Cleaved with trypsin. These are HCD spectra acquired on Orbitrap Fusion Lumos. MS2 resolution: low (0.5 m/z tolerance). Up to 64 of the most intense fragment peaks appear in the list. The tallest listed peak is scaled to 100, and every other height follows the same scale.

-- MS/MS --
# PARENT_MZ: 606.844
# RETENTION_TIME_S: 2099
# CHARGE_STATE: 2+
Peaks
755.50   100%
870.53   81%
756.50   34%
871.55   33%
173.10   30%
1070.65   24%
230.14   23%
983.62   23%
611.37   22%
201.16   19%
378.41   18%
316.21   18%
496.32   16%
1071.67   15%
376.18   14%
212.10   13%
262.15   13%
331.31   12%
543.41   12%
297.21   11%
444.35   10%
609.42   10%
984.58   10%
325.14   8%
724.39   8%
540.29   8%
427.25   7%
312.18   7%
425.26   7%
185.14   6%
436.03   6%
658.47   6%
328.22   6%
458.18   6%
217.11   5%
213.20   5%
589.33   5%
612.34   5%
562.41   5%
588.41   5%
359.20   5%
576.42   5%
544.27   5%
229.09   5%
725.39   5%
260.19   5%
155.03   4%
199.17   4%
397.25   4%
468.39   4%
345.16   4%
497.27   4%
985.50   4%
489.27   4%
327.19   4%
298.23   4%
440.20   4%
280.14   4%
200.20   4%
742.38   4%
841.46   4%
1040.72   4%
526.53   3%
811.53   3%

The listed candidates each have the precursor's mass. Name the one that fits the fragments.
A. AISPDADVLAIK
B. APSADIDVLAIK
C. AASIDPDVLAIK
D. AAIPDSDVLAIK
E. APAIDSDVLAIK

C - AASIDPDVLAIK.

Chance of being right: 99%
Peaks accounted for: 755.50: y7 | 870.53: y8 | 756.50: y7+i | 871.55: y8+i | 1070.65: y10 | 230.14: b3 | 983.62: y9 | 378.41: y7(2+) | 1071.67: y10+i | 212.10: b3-H2O | 331.31: y3 | 543.41: y5 | 444.35: y4 | 984.58: y9+i | 325.14: b4-H2O | 658.47: y6 | 458.18: b5 | 544.27: y5+i | 260.19: y2 | 440.20: b5-H2O